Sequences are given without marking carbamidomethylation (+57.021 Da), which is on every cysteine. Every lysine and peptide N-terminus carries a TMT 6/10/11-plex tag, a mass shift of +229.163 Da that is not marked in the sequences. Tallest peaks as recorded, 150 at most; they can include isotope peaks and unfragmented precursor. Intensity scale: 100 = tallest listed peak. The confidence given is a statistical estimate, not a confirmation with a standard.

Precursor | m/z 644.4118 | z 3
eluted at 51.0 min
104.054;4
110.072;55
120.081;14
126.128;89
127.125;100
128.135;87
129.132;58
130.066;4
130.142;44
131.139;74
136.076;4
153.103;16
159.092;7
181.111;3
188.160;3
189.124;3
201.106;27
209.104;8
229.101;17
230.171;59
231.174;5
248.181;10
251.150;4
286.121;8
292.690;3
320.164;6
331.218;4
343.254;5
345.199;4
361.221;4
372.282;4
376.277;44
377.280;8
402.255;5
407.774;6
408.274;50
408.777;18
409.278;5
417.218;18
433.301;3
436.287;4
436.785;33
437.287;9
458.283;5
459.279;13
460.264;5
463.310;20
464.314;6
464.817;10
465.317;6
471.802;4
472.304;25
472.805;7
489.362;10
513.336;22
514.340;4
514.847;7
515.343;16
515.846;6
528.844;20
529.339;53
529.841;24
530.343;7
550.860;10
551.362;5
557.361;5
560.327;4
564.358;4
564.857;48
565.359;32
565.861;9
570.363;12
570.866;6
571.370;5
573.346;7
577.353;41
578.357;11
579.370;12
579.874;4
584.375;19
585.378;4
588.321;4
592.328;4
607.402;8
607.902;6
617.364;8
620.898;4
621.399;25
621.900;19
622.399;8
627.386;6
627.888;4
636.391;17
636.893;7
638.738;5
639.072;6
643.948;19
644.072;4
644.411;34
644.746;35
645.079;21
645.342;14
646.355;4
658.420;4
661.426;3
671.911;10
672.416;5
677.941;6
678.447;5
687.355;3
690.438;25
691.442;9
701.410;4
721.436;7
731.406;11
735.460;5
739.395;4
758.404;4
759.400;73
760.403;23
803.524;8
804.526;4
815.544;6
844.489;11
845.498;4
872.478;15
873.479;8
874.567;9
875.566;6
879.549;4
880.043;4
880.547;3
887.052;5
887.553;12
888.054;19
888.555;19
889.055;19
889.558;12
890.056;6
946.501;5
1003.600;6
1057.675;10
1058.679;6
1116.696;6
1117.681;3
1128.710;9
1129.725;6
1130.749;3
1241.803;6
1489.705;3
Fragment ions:
mz,ion
376.277,y1
463.310,y2
577.353,y3
690.438,y4
803.524,y5
874.567,y6
1003.600,y7
1116.696,y8
343.254,b1
815.544,b3
408.274,b3 2+
464.817,b4 2+
1057.675,b5
529.339,b5 2+
1128.710,b6
564.857,b6 2+
1241.803,b7
621.399,b7 2+
677.941,b8 2+
560.327,y3-NH3
638.738,precursor-NH3 3+
644.411,precursor 3+
230.171,tag ion
126.128,reporter
127.125,reporter
128.135,reporter
129.132,reporter
130.142,reporter
131.139,reporter
231.174,tag ion 13C
377.280,y1 13C
408.777,b3 2+ 13C
409.278,b3 2+ 13C2
464.314,y2 13C
465.317,b4 2+ 13C
529.841,b5 2+ 13C
530.343,b5 2+ 13C2
565.359,b6 2+ 13C
565.861,b6 2+ 13C2
578.357,y3 13C
621.900,b7 2+ 13C
622.399,b7 2+ 13C2
639.072,precursor-NH3 3+ 13C
644.746,precursor 3+ 13C
645.079,precursor 3+ 13C2
678.447,b8 2+ 13C
691.442,y4 13C
804.526,y5 13C
875.566,y6 13C
1058.679,b5 13C
Possible sequences:
1) LKDLEALLNSK, high
Formula: C79[13C]12H158N17[15N]3O24 | Calculated mass: 1930.2071 Da | Precursor error: +3.3 ppm | Intensity explained: 56% | Bond coverage: 9 of 10 | From protein: Prelamin-A/C (LMNA, P02545)

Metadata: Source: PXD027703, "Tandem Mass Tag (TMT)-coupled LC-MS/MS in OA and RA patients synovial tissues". The sample under study is from Homo sapiens. Digestion: trypsin. MS2 spectra: HCD, acquired on Q Exactive.